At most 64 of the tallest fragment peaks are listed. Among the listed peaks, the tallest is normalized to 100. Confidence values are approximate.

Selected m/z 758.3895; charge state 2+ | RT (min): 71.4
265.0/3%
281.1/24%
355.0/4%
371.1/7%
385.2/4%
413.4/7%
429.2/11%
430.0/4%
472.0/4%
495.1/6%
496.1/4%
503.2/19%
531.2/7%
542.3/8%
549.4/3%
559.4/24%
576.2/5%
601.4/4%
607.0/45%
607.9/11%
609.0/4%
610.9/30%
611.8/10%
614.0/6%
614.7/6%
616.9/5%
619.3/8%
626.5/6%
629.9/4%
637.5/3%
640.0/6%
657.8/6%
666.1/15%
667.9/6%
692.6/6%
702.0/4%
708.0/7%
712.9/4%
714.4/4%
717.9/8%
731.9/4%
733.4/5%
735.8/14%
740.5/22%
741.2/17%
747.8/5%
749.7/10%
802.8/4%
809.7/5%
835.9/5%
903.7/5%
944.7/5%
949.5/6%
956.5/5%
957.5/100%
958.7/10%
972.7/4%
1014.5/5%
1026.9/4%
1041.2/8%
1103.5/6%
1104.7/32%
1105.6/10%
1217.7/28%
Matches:
* GQILM(+15.99)PNIGYGSNK(+8.01) (weak)
Ions assigned:
m/z 281.1: b3-H2O
m/z 413.4: y4
m/z 542.3: b5-NH3
m/z 559.4: b5
m/z 576.2: y5
m/z 666.1: y12^2+
m/z 749.7: precursor-H2O^2+
m/z 957.5: y9
m/z 958.7: y9 iso1
m/z 1103.5: b10
m/z 1104.7: y10
m/z 1105.6: y10 iso1
m/z 1217.7: y11

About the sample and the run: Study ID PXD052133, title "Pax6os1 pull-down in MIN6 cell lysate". Sample source (organism): Mus musculus. Digest: trypsin. These are CID spectra acquired on Orbitrap Fusion. MS2 resolution: low (0.5 m/z tolerance).